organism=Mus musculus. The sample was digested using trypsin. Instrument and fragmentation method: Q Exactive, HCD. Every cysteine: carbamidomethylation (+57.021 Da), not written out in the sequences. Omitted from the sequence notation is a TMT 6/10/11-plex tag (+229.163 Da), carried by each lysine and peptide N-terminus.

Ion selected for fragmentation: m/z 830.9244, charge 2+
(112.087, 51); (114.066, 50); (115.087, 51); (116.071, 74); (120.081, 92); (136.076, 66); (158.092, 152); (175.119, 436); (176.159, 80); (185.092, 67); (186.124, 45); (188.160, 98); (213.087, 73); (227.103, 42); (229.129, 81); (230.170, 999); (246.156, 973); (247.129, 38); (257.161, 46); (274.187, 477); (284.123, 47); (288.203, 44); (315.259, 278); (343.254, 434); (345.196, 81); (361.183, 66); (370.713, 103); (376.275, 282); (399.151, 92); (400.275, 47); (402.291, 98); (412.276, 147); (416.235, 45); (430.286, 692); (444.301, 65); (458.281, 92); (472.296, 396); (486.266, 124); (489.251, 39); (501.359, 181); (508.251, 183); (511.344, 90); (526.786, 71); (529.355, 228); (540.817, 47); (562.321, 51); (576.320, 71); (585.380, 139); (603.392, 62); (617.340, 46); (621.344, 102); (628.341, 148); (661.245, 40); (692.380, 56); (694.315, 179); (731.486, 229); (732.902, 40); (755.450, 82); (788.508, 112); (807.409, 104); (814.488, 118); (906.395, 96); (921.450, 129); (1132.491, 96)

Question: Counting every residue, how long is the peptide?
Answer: 13 amino acid residues.

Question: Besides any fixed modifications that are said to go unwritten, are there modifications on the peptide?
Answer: Nope.

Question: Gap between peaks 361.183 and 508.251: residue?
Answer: The two peaks differ by 147.068; this matches phenylalanine (F), residue mass 147.068.

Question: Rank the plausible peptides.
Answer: {"LSVPEPDADFDAR": 0.99}

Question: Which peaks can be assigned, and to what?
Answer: 112.087 is imm R-NH3, 120.081 is imm F, 158.092 is y1-NH3, 175.119 is y1, 185.092 is int PD-CO, 213.087 is int PD, 227.103 is int PE, 229.129 is y2-NH3, 230.170 is whole tag, 246.156 is y2, 284.123 is int PDA, 315.259 is a1, 343.254 is b1, 361.183 is y3, 399.151 is int PDAD, 402.291 is a2, 412.276 is b2-H2O, 430.286 is b2, 501.359 is a3, 508.251 is y4, 511.344 is b3-H2O, 529.355 is b3, 661.245 is int PDADFD, 694.315 is y6, 755.450 is b5, 906.395 is y8, 1132.491 is y10

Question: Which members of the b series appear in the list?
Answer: b1, b2, b3 and b5.

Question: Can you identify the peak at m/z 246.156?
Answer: It is y2 at m/z 246.156: the last 2 residues (AR), charge 1+.

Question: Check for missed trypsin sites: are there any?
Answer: The peptide contains none.